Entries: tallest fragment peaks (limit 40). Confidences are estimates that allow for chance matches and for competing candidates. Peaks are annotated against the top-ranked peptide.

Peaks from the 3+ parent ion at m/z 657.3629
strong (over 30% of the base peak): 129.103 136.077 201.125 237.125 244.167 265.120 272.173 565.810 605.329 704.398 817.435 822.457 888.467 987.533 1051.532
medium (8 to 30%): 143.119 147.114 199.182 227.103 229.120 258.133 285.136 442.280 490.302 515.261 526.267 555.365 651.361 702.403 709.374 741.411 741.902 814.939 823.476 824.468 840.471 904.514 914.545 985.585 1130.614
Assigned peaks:
201.13 → a2
704.40 → y6
605.33 → y5
822.46 → b7-H2O
129.10 → y1-H2O
565.81 → y10^2
1130.61 → y10
229.12 → b2
904.51 → y8
741.41 → y13^2
651.36 → precursor-H2O^3
490.30 → y4
840.47 → b7
147.11 → y1
709.37 → b6-H2O
814.94 → y14^2
Candidates, best first:
  EVIFHTLPESLVDKNTK (confidence 0.99)
Intensity explained: 37%; From protein: S-adenosylmethionine synthase (metK, A0A4P6HGM5); Neutral mass: 1969.067 Da
Further peaks fit a co-eluting peptide: TYYADM[+15.9949]LGIPR (2+), giving b2 265.12, y2 272.17, y4 442.28, y5 555.37, y6 702.40, y7 817.44, y8 888.47, y9 1051.53

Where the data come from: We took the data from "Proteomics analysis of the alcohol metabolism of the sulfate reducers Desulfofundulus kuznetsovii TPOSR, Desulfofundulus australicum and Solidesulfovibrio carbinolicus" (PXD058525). Recorded for this sample: material: cells; genotype: wild type; treatment: electron donor: ethanol; dose: 20 mM; medium: sulfate basal medium with cobalt and vitamin B12; time: mid-exponential phase. enzyme=trypsin. Instrument used: Orbitrap Exploris 480. Fragmentation used: HCD.